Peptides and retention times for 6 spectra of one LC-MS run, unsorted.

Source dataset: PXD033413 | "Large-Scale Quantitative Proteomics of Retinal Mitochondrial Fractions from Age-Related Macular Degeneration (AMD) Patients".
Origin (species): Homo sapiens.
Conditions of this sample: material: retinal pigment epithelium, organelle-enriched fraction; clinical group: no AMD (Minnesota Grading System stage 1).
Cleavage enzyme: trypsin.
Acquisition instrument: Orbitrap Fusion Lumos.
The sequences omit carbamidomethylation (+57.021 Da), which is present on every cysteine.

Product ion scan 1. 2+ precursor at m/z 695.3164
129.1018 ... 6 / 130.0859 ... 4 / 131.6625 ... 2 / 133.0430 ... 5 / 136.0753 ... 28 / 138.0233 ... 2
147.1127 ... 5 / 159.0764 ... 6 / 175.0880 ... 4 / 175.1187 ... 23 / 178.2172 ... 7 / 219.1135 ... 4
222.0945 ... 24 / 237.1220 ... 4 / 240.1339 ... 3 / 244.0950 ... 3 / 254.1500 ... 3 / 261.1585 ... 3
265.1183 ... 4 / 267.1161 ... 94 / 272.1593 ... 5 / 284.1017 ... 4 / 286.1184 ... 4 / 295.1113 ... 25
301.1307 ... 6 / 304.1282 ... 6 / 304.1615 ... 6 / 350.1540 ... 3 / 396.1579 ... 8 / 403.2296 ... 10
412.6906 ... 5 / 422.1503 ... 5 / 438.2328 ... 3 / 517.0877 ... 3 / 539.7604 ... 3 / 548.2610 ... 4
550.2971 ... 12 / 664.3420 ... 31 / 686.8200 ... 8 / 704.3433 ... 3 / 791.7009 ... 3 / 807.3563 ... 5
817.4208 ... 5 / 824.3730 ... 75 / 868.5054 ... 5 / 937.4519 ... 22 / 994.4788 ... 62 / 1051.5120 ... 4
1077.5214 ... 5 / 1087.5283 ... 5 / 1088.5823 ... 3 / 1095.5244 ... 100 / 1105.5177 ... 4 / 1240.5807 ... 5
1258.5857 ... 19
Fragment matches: 133.0430 -> immonium C(cam), 136.0753 -> immonium Y, 159.0764 -> internal-TG, 175.1187 -> y1, 237.1220 -> internal-YT-CO, 254.1500 -> internal-TGL-H2O, 265.1183 -> internal-YT, 267.1161 -> a2, 272.1593 -> internal-TGL, 295.1113 -> b2, 304.1615 -> y2, 396.1579 -> b3, 403.2296 -> y3, 412.6906 -> y6++, 422.1503 -> internal-CNF, 548.2610 -> y9++, 550.2971 -> y4, 664.3420 -> y5, 824.3730 -> y6, 937.4519 -> y7, 994.4788 -> y8, 1077.5214 -> y9-H2O, 1095.5244 -> y9, 1240.5807 -> y10-H2O, 1258.5857 -> y10
ID: MYTGLCNFVER (confidence 0.99)
RT (min): 77.5

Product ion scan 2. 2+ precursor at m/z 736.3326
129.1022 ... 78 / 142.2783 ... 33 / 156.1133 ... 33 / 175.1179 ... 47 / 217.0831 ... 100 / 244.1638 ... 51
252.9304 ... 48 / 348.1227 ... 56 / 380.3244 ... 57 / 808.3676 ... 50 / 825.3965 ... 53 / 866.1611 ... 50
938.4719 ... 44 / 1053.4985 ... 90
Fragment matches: 175.1179 -> y1, 217.0831 -> b2, 348.1227 -> b3, 808.3676 -> y6-NH3, 825.3965 -> y6, 938.4719 -> y7, 1053.4985 -> y8
ID: SEMADLQQEHQR (confidence 0.99)
RT (min): 25.2

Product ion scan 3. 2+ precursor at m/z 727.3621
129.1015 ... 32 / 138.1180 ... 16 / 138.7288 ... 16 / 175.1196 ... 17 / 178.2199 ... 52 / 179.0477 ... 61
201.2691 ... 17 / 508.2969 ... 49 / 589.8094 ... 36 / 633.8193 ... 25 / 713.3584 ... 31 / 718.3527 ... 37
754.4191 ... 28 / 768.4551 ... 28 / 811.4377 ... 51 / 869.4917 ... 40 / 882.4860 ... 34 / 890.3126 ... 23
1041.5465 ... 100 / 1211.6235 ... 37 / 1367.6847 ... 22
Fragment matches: 175.1196 -> y1, 508.2969 -> y4, 589.8094 -> y10++, 718.3527 -> precursor-H2O++, 768.4551 -> y6, 869.4917 -> y7, 1041.5465 -> y9
ID: STSHGDTFLPHVR (confidence 0.99)
RT (min): 34.1

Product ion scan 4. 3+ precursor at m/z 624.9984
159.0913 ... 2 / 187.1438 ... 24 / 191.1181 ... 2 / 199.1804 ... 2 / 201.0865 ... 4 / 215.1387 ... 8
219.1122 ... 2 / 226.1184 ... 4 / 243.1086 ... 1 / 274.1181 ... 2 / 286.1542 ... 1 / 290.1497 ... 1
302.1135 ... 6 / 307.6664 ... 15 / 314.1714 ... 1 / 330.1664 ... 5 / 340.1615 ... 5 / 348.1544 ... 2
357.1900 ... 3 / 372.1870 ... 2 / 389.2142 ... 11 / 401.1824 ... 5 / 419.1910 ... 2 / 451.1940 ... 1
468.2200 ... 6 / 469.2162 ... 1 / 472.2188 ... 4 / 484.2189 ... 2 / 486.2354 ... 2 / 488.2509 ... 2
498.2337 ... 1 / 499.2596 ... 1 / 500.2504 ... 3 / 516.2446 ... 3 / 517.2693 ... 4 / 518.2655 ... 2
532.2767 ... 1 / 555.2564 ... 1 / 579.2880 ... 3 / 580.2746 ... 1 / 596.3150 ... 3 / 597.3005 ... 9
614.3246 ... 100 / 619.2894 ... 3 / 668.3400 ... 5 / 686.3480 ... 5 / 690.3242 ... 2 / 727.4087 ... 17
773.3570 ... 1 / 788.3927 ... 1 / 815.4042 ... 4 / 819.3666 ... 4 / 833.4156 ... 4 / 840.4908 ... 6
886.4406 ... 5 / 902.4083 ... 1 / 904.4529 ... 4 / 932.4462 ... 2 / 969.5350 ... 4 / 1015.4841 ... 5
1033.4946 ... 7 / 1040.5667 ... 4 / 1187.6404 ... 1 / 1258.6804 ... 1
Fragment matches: 159.0913 -> immonium W, 187.1438 -> a2, 191.1181 -> internal-AF-CO, 201.0865 -> internal-AE, 215.1387 -> b2, 219.1122 -> internal-AF, 226.1184 -> internal-PQ, 243.1086 -> internal-QN, 274.1181 -> internal-DW-CO, 286.1542 -> internal-WV, 290.1497 -> internal-AFA, 302.1135 -> internal-DW, 307.6664 -> y5++, 314.1714 -> internal-AEI, 330.1664 -> b3, 340.1615 -> internal-PQN, 348.1544 -> internal-FAE, 357.1900 -> internal-WVA, 372.1870 -> y3-NH3, 389.2142 -> y3, 401.1824 -> internal-DWV, 419.1910 -> internal-AFAE, 468.2200 -> internal-PQNQ, 472.2188 -> internal-DWVA, 488.2509 -> a4, 498.2337 -> b4-H2O, 499.2596 -> y4-H2O, 500.2504 -> y4-NH3, 516.2446 -> b4, 517.2693 -> y4, 597.3005 -> b5-H2O, 614.3246 -> y5, 668.3400 -> b6-H2O, 686.3480 -> b6, 727.4087 -> y6, 815.4042 -> b7-H2O, 833.4156 -> b7, 840.4908 -> y7, 886.4406 -> b8-H2O, 904.4529 -> b8, 969.5350 -> y8, 1015.4841 -> b9-H2O, 1033.4946 -> b9, 1040.5667 -> y9, 1187.6404 -> y10, 1258.6804 -> y11
ID: TIDWVAFAEIIPQNQK (confidence 0.99)
RT (min): 140.0

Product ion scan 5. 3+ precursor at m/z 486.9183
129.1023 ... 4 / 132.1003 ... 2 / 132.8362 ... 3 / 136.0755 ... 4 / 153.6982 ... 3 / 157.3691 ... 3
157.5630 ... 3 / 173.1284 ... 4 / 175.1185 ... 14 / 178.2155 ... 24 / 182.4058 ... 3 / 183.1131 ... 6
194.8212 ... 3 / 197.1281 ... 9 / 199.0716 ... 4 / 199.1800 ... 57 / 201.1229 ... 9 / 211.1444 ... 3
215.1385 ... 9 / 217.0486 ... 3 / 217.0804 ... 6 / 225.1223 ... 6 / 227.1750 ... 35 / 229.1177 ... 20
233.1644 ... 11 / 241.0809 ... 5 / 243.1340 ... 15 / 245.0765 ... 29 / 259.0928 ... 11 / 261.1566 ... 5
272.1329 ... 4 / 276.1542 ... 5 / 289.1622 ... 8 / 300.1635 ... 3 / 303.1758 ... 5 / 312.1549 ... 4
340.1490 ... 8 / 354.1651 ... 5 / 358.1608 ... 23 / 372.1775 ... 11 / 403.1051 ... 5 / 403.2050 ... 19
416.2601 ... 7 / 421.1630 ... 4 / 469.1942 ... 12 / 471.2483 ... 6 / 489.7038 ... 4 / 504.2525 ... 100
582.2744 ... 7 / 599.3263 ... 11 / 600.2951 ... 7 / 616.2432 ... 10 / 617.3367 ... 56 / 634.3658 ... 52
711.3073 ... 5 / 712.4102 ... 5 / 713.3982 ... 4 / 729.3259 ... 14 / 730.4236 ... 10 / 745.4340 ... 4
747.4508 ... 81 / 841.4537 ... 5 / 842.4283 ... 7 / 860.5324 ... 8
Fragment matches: 175.1185 -> y1, 197.1281 -> internal-LT-H2O, 201.1229 -> a2, 215.1385 -> internal-LT, 217.0804 -> internal-DE-CO, 225.1223 -> internal-EL-H2O, 229.1177 -> b2, 241.0809 -> internal-EE-H2O, 243.1340 -> internal-EL, 245.0765 -> internal-DE, 259.0928 -> internal-EE, 272.1329 -> y2-NH3, 289.1622 -> y2, 300.1635 -> y5-H2O++, 340.1490 -> b3-H2O, 354.1651 -> internal-ELE-H2O, 358.1608 -> b3, 372.1775 -> internal-ELE, 403.2050 -> y3, 471.2483 -> b4, 504.2525 -> y4, 582.2744 -> b5-H2O, 599.3263 -> y5-H2O, 600.2951 -> b5, 617.3367 -> y5, 711.3073 -> b6-H2O, 712.4102 -> y6-H2O, 713.3982 -> y6-NH3, 729.3259 -> b6, 730.4236 -> y6, 841.4537 -> y7-H2O, 842.4283 -> b7
ID: LDELEELLTNNR (confidence 0.99)
Likely co-fragmented peptide: LLLFAIQR/2 at m/z 487.31, with 227.1750 -> b2, 303.1758 -> y2, 416.2601 -> y3, 634.3658 -> y5, 747.4508 -> y6, 860.5324 -> y7
RT (min): 104.8

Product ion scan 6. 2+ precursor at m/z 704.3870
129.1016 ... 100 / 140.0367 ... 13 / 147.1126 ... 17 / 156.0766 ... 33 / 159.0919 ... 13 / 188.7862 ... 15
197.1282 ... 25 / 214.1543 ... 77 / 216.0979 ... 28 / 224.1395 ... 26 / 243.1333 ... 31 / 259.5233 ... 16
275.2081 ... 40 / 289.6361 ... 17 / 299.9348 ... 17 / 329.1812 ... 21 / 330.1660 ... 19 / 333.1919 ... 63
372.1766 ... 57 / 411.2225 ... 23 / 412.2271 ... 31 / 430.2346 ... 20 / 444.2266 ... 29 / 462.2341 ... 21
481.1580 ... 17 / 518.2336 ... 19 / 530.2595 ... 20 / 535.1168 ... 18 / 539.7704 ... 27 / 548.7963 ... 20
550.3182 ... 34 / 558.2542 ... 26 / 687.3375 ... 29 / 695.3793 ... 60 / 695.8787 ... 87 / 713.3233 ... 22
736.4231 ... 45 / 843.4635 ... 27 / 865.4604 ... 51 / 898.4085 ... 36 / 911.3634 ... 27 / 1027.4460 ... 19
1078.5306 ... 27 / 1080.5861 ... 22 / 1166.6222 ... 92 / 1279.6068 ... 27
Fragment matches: 129.1016 -> y1-H2O, 147.1126 -> y1, 214.1543 -> a2, 224.1395 -> b2-H2O, 243.1333 -> internal-LE, 275.2081 -> y2, 329.1812 -> b3, 330.1660 -> internal-LES, 550.3182 -> y5, 695.3793 -> precursor-H2O++, 695.8787 -> precursor-NH3++, 736.4231 -> y7, 865.4604 -> y8, 1166.6222 -> y11
ID: QISTLESVSTSKK (confidence 0.99)
RT (min): 29.3